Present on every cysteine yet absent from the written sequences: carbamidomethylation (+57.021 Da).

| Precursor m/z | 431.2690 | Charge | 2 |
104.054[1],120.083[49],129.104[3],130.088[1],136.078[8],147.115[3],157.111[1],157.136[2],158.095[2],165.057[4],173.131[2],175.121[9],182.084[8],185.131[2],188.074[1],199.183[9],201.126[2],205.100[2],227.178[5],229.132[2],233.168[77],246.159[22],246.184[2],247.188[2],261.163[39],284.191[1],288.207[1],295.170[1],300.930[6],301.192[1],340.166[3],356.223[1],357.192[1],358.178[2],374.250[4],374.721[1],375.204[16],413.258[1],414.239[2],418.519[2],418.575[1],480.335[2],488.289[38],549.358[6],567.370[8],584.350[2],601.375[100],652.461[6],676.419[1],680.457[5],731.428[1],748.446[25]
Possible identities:
#1 LFLLEAR	99%
Mods: none
Chemical formula: C41H68N10O10
Error: +13.3 ppm
Matched intensity: 82%
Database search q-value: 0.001
Taxon: Carnobacterium divergens
Precursor neutral mass: 860.523 Da
Marked peaks: y1 (175.121) | y2 (246.159) | y3 (375.204) | y4 (488.289) | y5 (601.375) | y5++ (301.192) | y6 (748.446) | b2 (261.163) | b3 (374.250) | y1-H2O (157.111) | y1-NH3 (158.095) | y2-NH3 (229.132) | y3-H2O (357.192) | y3-NH3 (358.178) | y5-NH3 (584.350) | a2 (233.168) | internal-LL-CO (199.183) | internal-LL (227.178) | internal-LLE (356.223) | Imm-F (120.083)

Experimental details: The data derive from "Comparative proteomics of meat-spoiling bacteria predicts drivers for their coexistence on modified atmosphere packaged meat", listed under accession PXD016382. Recorded for this sample: material: bacterial cells; medium: meat simulation medium; time: exponential growth phase. Enzyme: trypsin. MS2 spectra: HCD, acquired on Q Exactive HF-X.